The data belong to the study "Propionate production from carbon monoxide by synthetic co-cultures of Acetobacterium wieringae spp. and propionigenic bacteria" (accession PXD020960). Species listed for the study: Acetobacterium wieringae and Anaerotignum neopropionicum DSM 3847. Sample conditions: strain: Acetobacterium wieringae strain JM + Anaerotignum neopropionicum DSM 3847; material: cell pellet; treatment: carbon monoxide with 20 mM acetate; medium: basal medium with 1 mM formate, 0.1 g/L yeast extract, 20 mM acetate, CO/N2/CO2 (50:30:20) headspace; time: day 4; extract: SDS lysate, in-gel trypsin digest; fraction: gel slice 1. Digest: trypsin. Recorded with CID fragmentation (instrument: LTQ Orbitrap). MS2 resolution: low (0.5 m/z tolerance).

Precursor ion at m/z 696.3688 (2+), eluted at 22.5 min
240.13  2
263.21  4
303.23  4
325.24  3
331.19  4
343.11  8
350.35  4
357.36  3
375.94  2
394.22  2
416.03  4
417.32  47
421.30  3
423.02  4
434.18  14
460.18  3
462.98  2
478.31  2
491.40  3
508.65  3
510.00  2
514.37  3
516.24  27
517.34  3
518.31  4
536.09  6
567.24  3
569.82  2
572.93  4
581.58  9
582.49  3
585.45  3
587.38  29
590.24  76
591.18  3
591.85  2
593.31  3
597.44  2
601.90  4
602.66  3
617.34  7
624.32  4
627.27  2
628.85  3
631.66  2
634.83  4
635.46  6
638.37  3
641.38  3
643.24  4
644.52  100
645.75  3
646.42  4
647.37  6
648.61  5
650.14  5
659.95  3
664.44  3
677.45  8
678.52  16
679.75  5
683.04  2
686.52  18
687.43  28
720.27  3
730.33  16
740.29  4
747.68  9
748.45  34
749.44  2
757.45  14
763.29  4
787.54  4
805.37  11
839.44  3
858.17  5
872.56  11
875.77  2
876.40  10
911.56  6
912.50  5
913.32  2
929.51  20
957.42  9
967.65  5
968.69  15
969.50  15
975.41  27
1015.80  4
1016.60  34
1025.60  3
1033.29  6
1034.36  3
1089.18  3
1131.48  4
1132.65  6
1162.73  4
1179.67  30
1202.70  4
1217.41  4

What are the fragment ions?
303.23 = y2 | 417.32 = y3 | 516.24 = y4 | 587.38 = y5 | 644.52 = y6 | 757.45 = y7 | 872.56 = y8 | 929.51 = y9 | 1016.60 = y10 | 1179.67 = y11 | 590.24 = y11 2+ | 635.46 = b6 | 748.45 = b7 | 805.37 = b8 | 876.40 = b9 | 975.41 = b10 | 911.56 = y9-H2O | 581.58 = y11-H2O 2+ | 617.34 = b6-H2O | 730.33 = b7-H2O | 787.54 = b8-H2O | 957.42 = b10-H2O | 687.43 = precursor-H2O 2+ | 517.34 = y4 isotope | 749.44 = b7 isotope

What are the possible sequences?
LVYSGDIGAVNQR [very strong]

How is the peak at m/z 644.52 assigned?
Peak at m/z 644.52, assigned y6: the last 6 residues (GAVNQR), charge 1+.

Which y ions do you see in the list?
y2, y3, y4, y5, y6, y7, y8, y9, y10 and y11.

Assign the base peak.
The ion at m/z 644.52 is y6, corresponding to the last 6 residues (GAVNQR), charge 1+.